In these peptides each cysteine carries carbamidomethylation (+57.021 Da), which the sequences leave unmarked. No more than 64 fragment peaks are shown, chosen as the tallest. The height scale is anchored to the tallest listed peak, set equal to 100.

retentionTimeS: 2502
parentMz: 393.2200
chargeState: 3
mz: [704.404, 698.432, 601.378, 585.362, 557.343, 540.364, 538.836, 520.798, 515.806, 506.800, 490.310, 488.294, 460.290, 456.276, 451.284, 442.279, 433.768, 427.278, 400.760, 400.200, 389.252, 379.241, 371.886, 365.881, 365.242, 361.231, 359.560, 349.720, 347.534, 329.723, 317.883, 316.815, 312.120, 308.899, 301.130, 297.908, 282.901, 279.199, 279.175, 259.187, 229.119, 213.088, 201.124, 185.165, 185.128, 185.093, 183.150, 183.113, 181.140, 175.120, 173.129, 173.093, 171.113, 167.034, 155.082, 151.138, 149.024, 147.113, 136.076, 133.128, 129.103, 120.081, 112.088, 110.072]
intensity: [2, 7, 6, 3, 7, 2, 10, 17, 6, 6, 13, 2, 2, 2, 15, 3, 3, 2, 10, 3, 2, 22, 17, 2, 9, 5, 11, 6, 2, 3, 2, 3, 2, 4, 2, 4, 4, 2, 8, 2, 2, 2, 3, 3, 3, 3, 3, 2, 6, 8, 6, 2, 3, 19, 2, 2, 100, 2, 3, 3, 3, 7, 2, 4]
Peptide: M[+15.9949]ETAATLLRR 0.99
Modifications: oxidation on M1; Calculated mass: 1176.6285 Da; Matched intensity: 21%; Bond coverage: 7 of 9; From protein: Superkiller complex protein 2 (SKIC2, Q15477); Position in protein: 1226-1235; Residues whose order the peaks leave open: L7-R9
Annotated peaks: 112.088 = imm. R-NH3, 175.120 = y1, 213.088 = b2-CH4SO, 279.199 = y4^2, 329.723 = y5^2, 365.242 = y6^2, 371.886 = precursor-CH4SO^3, 400.760 = y7^2, 427.278 = y3-NH3, 442.279 = y8-H2O^2, 451.284 = y8^2, 506.800 = y9-H2O^2, 515.806 = y9^2, 540.364 = y4-NH3

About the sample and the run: The analysed material came from Homo sapiens. Recorded for this sample: strain: SH-SY5Y; material: cells; genotype: tetracycline-inducible TrkA expression, induced; treatment: NGF, unstimulated control (SILAC mix); method: Q Exactive, triple SILAC labelling; extract: TrkA interactome pull-down; silac time points: 0, 5, 10 min. The proteins underwent trypsin digestion. Precursors were fragmented using HCD.